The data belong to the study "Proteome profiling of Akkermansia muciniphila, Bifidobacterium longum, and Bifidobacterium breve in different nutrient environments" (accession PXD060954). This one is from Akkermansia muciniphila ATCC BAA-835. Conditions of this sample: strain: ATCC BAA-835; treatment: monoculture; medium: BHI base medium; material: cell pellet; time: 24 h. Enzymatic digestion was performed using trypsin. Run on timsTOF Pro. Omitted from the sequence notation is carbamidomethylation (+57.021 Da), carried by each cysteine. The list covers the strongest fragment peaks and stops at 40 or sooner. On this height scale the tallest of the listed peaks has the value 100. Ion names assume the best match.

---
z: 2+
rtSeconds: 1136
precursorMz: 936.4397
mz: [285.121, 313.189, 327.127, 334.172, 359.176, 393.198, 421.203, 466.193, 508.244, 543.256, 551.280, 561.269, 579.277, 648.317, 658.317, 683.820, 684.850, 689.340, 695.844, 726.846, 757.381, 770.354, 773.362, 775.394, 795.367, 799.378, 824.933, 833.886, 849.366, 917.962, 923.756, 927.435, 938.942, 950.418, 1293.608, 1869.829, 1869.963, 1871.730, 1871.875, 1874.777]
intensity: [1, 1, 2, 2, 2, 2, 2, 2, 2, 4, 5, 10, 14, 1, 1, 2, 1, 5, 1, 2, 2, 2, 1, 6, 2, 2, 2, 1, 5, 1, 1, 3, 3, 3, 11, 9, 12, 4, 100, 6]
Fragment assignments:
393.198  y3
689.340  y7
849.366  y8
950.418  y9
1293.608  y12
334.172  b3
421.203  b4
508.244  b5
579.277  b6
775.394  b8
561.269  b6-H2O
658.317  b7-H2O
757.381  b8-H2O
551.280  a6
927.435  precursor-H2O++
1871.875  precursor
Peptide call: YGLSSAPVFTCPAGASMR (high)
Calculated mass: 1870.8706 Da
Mass error: -3.1 ppm
Matched intensity: 73%
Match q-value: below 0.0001
Source protein: Glycosyl transferase group 1 (Amuc_0637, B2UPJ7)
Residues: 191-208
Observed mass: 1870.865 Da